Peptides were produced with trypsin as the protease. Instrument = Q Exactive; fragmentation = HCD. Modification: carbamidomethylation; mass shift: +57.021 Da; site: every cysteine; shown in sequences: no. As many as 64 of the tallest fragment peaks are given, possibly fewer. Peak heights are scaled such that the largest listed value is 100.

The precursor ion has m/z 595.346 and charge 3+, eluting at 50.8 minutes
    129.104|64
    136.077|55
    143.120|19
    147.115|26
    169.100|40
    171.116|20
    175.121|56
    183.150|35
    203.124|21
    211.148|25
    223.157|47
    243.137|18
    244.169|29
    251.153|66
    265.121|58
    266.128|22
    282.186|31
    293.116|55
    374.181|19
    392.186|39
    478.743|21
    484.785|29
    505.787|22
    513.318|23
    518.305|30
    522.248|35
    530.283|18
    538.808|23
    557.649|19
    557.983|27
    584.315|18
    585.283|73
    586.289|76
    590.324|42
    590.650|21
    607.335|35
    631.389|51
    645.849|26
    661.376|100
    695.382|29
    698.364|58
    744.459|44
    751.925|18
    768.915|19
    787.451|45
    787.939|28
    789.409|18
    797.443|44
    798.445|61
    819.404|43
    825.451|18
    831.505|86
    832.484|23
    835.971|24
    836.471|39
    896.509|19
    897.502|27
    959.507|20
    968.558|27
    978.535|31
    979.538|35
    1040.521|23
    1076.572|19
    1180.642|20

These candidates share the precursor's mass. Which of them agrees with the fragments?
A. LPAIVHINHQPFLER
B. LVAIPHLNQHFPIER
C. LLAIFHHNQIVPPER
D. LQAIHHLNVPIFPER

A fits best. Matched ions (b and y): 8 for A, 6 for B, 3 for C and 3 for D.

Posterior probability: 0.99
Fragment annotation:
175.12,y1
661.38,y5
645.85,y10²⁺
695.38,y11²⁺
751.93,y12²⁺
787.45,y13²⁺
835.97,y14²⁺
557.65,y14³⁺
211.15,b2
282.19,b3
183.15,a2
557.98,y14³⁺ M+1
836.47,y14²⁺ M+1